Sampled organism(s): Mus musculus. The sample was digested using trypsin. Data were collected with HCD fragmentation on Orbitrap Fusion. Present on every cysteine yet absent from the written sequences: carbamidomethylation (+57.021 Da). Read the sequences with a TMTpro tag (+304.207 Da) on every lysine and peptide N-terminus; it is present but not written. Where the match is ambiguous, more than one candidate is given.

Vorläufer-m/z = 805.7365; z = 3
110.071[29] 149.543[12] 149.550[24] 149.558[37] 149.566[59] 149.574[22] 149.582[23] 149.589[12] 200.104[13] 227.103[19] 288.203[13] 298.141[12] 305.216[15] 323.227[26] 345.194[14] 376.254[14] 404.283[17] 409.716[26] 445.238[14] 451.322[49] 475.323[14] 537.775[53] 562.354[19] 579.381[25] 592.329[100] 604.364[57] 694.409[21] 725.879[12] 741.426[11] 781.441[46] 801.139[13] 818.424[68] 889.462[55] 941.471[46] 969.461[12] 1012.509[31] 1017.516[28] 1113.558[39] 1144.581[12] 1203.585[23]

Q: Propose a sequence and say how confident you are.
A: ASEPEAQGEVTACSDQK
ID confidence: very strong

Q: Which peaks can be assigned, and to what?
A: 200.10 (internal AQ), 227.10 (internal EP), 298.14 (internal PEA), 305.22 (cleaved tag), 376.25 (b1), 451.32 (y1), 562.35 (y2-NH3), 579.38 (y2), 592.33 (b3), 694.41 (y3), 781.44 (y4), 818.42 (b5), 889.46 (b6), 941.47 (y5), 1012.51 (y6), 1017.52 (b7), 1113.56 (y7), 1203.59 (b9)

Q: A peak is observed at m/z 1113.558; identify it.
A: It is y7 at m/z 1113.558: the last 7 residues (TACSDQK), charge 1+.